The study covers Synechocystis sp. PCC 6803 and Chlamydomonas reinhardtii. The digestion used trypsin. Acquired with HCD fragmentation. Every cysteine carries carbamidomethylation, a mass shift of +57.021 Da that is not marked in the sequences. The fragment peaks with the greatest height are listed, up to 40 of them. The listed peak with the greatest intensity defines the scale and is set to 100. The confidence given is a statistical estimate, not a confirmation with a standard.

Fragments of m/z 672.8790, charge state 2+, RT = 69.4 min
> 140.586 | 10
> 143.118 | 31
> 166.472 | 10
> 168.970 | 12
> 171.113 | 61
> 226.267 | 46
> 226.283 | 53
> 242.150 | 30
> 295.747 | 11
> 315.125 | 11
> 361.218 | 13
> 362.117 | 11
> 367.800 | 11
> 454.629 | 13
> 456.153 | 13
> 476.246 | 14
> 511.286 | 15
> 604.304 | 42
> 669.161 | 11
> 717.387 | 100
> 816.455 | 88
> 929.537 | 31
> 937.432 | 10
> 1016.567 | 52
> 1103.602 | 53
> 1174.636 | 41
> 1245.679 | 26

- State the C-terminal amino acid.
  R, arginine.

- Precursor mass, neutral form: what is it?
  M = (m/z − 1.00728) × 2 = 1343.743 Da.

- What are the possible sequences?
  VAASSLVLQDVSR
Match confidence: 99%

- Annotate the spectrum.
  - a2, 143.118
- b2, 171.113
- b3, 242.150
- y3, 361.218
- y4, 476.246
- b6-18, 511.286
- y5, 604.304
- y6, 717.387
- y7, 816.455
- y8, 929.537
- y9, 1016.567
- y10, 1103.602
- y11, 1174.636
- y12, 1245.679

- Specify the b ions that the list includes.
  b2 and b3.